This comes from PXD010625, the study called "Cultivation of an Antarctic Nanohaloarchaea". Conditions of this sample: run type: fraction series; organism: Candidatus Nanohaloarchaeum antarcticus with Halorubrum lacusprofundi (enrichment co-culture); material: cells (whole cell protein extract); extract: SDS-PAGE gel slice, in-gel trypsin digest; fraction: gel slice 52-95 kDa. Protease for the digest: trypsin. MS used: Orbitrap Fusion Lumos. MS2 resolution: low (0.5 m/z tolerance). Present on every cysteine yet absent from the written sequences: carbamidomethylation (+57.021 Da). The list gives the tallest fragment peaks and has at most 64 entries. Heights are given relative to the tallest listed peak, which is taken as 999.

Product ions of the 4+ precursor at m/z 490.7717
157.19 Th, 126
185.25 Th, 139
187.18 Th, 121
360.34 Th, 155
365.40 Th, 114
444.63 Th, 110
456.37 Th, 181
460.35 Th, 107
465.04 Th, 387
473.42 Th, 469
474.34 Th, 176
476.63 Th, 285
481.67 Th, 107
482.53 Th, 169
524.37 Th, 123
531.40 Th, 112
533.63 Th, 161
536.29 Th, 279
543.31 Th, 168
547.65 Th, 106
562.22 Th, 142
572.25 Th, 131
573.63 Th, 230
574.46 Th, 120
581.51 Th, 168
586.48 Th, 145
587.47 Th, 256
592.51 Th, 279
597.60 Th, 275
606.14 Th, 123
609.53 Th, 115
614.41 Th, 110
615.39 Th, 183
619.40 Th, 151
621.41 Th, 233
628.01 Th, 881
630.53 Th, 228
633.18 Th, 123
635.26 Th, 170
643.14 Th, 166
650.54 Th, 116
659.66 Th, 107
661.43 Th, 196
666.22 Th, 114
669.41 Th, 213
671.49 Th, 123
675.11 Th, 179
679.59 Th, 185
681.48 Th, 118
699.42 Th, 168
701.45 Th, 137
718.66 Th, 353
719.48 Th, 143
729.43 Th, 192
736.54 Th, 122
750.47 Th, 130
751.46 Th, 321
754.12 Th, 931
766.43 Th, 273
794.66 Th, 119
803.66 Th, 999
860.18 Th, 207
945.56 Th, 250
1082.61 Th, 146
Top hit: VAAIVASHEHPEFIVNVK (very high, 99%)
Intensity explained: 31%
Annotated peaks: 360.34 y3+ or y6++, 473.42 y8++ or y12-H2O+++, 572.25 y5+, 675.11 y11++, 701.45 y6-H2O+, 718.66 y12++, 751.46 b14++, 754.12 y13++, 803.66 y14++, 860.18 y15++, 945.56 y8+, 1082.61 y9+